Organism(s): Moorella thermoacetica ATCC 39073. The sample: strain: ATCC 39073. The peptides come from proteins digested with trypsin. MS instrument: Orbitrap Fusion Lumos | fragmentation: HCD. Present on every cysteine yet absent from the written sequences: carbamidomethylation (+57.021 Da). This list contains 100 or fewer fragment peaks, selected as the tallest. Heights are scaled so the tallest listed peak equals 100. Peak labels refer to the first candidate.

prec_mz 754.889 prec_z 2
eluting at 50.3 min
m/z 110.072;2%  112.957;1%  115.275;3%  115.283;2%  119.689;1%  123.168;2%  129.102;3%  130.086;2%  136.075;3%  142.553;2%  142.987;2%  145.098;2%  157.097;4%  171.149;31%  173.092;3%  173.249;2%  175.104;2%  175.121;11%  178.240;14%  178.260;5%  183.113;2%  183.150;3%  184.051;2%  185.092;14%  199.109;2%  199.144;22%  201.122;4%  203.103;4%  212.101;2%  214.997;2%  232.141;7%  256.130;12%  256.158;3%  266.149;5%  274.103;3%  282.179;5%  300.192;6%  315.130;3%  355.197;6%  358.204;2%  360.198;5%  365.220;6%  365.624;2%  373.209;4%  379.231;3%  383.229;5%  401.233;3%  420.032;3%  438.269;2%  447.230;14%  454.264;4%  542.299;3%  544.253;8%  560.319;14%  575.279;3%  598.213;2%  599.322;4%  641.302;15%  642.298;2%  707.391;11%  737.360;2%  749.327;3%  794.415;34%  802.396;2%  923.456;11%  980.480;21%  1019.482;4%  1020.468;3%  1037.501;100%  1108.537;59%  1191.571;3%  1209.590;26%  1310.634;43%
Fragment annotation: 145.10: internal-TA-CO | 171.15: a2 | 173.09: internal-TA | 175.12: y1 | 183.11: internal-VT-H2O | 185.09: internal-TT-H2O | 199.14: b2 | 201.12: internal-VT | 203.10: internal-TT | 232.14: y2 | 274.10: internal-GES | 282.18: b3-H2O | 300.19: b3 | 315.13: internal-AGGE | 360.20: y3 | 373.21: internal-VTTA | 383.23: b4-H2O | 401.23: b4 | 447.23: y4 | 454.26: b5-H2O | 542.30: y5-H2O | 560.32: y5 | 707.39: y6 | 794.42: y7 | 802.40: b9 | 923.46: y8 | 980.48: y9 | 1019.48: y10-H2O | 1020.47: y10-NH3 | 1037.50: y10 | 1108.54: y11 | 1191.57: y12-H2O | 1209.59: y12 | 1310.63: y13
Top candidate: VVTTAGGESFLSQGR (99%)
Modified residues: none; Formula: C64H105N19O23; Calculated mass: 1507.7631 Da; Share of listed intensity explained: 77%; Bonds covered: 13 of 14; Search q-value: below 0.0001; Source protein: DNA topoisomerase (Moth_0349, Q2RLK6); Location: 312-326; Protein's organism: Moorella thermoacetica; Neutral mass: 1507.763 Da; Order not shown by the fragments: none